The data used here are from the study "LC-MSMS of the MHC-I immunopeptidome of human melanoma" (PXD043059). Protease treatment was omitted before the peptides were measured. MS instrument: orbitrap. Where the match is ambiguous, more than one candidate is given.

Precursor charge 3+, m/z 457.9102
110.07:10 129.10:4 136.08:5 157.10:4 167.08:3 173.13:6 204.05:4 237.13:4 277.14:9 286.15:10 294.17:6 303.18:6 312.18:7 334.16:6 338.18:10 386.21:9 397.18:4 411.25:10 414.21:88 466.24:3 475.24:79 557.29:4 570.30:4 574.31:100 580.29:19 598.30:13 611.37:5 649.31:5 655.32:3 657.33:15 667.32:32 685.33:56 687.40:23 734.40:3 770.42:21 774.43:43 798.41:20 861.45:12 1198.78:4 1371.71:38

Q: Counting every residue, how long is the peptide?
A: Residues: 11.

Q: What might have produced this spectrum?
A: REQPSSIVHRY
How sure: 0.99

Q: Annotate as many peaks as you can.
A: 338.18 y2, 475.24 y3, 574.31 y4, 687.40 y5, 774.43 y6, 861.45 y7, 286.15 b2, 414.21 b3, 598.30 b5, 685.33 b6, 798.41 b7, 557.29 y4-NH3, 397.18 b3-NH3, 580.29 b5-H2O, 667.32 b6-H2O, 334.16 b6-H2O^2+, 386.21 a3, 570.30 a5, 657.33 a6, 770.42 a7, 1371.71 precursor, 237.13 internal VH, 294.17 internal HR, 110.07 imm(H), 136.08 imm(Y)

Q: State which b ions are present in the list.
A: b2, b3, b5, b6 and b7.